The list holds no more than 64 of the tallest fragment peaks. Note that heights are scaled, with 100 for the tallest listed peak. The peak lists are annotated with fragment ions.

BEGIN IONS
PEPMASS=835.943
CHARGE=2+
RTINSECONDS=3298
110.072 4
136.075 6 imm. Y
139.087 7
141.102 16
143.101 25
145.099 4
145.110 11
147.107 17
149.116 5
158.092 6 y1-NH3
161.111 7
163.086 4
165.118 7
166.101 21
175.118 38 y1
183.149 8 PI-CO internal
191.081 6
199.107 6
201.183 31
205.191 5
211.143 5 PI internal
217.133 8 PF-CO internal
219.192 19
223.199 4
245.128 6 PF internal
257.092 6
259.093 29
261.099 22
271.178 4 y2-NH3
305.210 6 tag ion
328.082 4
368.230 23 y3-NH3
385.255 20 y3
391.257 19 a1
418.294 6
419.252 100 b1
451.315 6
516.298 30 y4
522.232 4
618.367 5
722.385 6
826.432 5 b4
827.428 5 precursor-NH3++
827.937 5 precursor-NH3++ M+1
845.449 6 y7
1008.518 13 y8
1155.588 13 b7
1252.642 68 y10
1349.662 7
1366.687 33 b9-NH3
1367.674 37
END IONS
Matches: {"(itraq8)-NPFYSLEMPIR": "almost certain, 99%"}
Modifications: an iTRAQ 8-plex tag on the N-terminus
Molecular formula: C70[13C]7H119N18[15N]O20S
Calculated mass: 1669.8805 Da
Explained intensity: 56%

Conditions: Protein cleavage by trypsin. Measurements were performed with Q Exactive as the instrument.